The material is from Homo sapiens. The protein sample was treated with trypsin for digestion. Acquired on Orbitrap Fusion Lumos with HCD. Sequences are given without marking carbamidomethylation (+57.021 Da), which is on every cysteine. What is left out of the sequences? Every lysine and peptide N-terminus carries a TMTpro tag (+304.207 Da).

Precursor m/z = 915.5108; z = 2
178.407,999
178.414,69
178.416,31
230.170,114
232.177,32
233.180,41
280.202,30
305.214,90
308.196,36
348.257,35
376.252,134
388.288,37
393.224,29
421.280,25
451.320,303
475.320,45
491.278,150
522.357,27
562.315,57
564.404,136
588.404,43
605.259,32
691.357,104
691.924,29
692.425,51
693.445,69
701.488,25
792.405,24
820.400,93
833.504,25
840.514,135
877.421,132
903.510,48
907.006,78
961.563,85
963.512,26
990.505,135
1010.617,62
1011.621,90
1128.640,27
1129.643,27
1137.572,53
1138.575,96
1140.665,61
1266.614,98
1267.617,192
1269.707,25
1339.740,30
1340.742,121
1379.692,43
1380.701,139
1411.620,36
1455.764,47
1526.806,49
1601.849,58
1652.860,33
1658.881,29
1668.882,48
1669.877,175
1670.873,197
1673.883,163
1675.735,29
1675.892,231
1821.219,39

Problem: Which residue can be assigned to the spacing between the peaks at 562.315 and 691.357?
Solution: The difference is 129.042, which corresponds to glutamate (E), residue mass 129.043.

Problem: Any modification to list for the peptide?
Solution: Nope.

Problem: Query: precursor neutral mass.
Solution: In daltons, 1829.007, from (m/z − 1.00728) × 2.

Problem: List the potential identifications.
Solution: ADAEEGIFEIK - 99%

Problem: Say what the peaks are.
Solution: 451.32: y1 +K; 564.40: y2 +I; 693.45: y3 +E; 840.51: y4 +F; 1010.62: y6 +GI; 1339.74: y9 +AEE; 376.25: b1 +A; 491.28: b2 +D; 562.32: b3 +A; 691.36: b4 +E; 820.40: b5 +E; 877.42: b6 +G; 990.51: b7 +I; 1137.57: b8 +F; 1266.61: b9 +E; 1379.69: b10 +I; 348.26: a1; 792.41: a5; 305.21: intact tag

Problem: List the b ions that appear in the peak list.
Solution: b1, b2, b3, b4, b5, b6, b7, b8, b9 and b10.

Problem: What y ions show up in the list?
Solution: y1, y2, y3, y4, y6 and y9.